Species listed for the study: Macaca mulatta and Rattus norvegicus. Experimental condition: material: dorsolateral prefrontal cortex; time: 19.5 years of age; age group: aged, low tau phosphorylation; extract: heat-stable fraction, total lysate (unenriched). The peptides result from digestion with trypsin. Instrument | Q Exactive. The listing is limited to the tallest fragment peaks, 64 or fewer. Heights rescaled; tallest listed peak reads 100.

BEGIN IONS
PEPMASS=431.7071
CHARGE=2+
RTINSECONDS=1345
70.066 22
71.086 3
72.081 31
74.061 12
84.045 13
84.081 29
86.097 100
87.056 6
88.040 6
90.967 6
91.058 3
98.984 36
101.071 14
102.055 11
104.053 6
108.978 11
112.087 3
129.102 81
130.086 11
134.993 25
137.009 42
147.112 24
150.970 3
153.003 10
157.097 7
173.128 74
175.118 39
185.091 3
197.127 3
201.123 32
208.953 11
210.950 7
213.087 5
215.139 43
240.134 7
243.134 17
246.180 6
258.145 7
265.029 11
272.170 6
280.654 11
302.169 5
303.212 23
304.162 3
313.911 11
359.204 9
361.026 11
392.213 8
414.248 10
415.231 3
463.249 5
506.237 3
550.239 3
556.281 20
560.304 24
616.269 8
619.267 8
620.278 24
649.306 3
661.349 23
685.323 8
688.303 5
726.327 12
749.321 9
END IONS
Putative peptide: LENM(ox)SPR
Probability: 0.99
Modified residues: oxidation on M4; Molecular formula: C34H59N11O13S; Precursor mass error: -2.1 ppm; Backbone bonds with an ion: 6 of 6; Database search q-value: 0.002; Order not shown by the fragments: none
Assignments: 70.07: immonium P; 84.05: immonium E-H2O; 86.10: immonium L/I; 87.06: immonium N; 102.06: immonium E; 104.05: immonium M; 112.09: immonium R-NH3; 175.12: y1; 215.14: a2; 243.13: b2; 272.17: y2; 359.20: y3; 506.24: y4; 556.28: y5-CH4SO; 620.28: y5; 685.32: y6-CH4SO; 688.30: b6; 749.32: y6
Probably mixed in: TVTPASSAK, 2+, precursor 431.24. Ions: 147.11: y1; 201.12: b2; 302.17: b3; 392.21: y4; 463.25: y5; 560.30: y6; 661.35: y7